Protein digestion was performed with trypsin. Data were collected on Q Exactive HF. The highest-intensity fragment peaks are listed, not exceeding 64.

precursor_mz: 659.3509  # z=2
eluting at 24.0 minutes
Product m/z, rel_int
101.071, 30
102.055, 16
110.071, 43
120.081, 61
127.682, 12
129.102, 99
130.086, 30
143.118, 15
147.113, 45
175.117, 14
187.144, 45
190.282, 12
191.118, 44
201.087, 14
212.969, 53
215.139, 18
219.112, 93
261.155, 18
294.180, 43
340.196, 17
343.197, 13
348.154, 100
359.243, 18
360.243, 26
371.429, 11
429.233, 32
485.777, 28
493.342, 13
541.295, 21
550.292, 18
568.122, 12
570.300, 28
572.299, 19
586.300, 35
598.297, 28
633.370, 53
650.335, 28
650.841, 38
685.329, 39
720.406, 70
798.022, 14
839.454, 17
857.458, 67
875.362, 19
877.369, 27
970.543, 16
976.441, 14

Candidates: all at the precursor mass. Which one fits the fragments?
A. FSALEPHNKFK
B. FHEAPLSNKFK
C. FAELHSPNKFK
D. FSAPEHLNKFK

Option C. The b and y ions that match come to 3 for A, 3 for B, 14 for C and 3 for D.

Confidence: 0.99
Labelled peaks: 102.055 imm(E), 110.071 imm(H), 120.081 imm(F), 129.102 y1-H2O, 130.086 y1-NH3, 147.113 y1, 191.118 a2, 201.087 int. AE, 219.112 b2, 294.180 y2, 340.196 int. PNK, 348.154 b3, 429.233 y7^2+, 485.777 y8^2+, 541.295 y9-H2O^2+, 550.292 y9^2+, 570.300 a5, 586.300 b10^2+, 598.297 b5, 633.370 y5, 650.841 prec-NH3^2+, 685.329 b6, 720.406 y6, 839.454 y7-H2O, 857.458 y7, 970.543 y8